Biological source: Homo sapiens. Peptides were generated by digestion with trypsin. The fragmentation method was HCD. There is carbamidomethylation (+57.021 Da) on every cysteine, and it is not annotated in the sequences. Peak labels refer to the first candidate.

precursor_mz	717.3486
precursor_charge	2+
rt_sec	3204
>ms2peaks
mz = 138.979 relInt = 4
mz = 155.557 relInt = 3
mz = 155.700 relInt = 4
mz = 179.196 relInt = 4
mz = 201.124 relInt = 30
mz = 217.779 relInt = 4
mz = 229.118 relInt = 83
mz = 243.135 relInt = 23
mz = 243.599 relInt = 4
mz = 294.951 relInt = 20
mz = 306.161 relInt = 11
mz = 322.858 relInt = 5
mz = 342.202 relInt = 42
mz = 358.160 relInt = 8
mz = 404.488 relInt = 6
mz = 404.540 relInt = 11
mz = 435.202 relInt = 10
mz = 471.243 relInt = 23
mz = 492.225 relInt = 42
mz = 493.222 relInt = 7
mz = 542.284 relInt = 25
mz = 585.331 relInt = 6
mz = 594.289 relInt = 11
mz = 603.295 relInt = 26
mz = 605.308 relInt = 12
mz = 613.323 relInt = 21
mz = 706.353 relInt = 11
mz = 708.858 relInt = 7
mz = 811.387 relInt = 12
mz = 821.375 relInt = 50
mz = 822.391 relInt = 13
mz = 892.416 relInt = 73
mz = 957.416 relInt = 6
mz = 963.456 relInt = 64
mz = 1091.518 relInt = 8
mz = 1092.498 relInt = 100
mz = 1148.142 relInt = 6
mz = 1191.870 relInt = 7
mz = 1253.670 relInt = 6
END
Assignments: {"y2 +MR": 306.16, "y3 +Q(+0.98)": 435.20, "y4 +G": 492.23, "y5 +I": 605.31, "y6 +T": 706.35, "y7 +D": 821.38, "y8 +A": 892.42, "y9 +A": 963.46, "y10 +E": 1092.50, "y11^2 +I": 603.30, "b2 +DL": 229.12, "b3 +I": 342.20, "b4 +E": 471.24, "b5 +A": 542.28, "b6 +A": 613.32, "y11-18^2": 594.29, "b8-18": 811.39, "a2": 201.12, "IE internal": 243.14}
Rank 1: DLIEAADTIGQ(+0.98)MR - 0.99
PTMs: deamidation on Q11
Formula: C59H100N16O23S
Calculated monoisotopic mass: 1432.6868 Da
Precursor error: -2.9 ppm
Intensity explained: 83%
Backbone bonds with an ion: 10 of 12
Organism: Homo sapiens